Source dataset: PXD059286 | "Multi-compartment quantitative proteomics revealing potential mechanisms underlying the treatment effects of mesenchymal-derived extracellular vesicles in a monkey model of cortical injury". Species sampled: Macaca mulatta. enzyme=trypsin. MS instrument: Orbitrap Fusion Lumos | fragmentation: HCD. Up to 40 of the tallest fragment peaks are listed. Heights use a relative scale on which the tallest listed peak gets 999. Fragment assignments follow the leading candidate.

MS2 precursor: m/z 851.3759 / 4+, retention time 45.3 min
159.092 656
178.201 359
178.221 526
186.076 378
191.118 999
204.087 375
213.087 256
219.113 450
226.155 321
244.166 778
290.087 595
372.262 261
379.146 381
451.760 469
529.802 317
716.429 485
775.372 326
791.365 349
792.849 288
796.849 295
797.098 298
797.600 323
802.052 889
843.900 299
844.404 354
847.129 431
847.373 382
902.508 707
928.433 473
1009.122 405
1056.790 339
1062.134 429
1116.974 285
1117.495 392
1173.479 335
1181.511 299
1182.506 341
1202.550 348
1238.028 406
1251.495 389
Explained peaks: 191.12 = a2, 244.17 = y2, 902.51 = y7, 159.09 = immonium W, 716.43 = y6, 451.76 = y7(2+), 219.11 = b2, 847.13 = precursor-17(4+), 1062.13 = y27(3+), 847.37 = precursor-17(4+) isotope, 379.15 = b3, 844.40 = y14(2+) isotope, 775.37 = y13(2+), 226.16 = y2-18, 529.80 = y9(2+), 1181.51 = y20(2+), 843.90 = y14(2+), 797.10 = y27(4+) isotope, 796.85 = y27(4+), 1116.97 = y19(2+), 372.26 = y3
First choice: FAC[+57.0215]NSGYKIEGDNEMHC[+57.0215]SEDGVWSKEKPK
Estimated confidence: 90%
Competing matches: none in contention
Formula: C144H216N40O50S3
Precursor mass error: -0.2 ppm
Intensity explained: 54%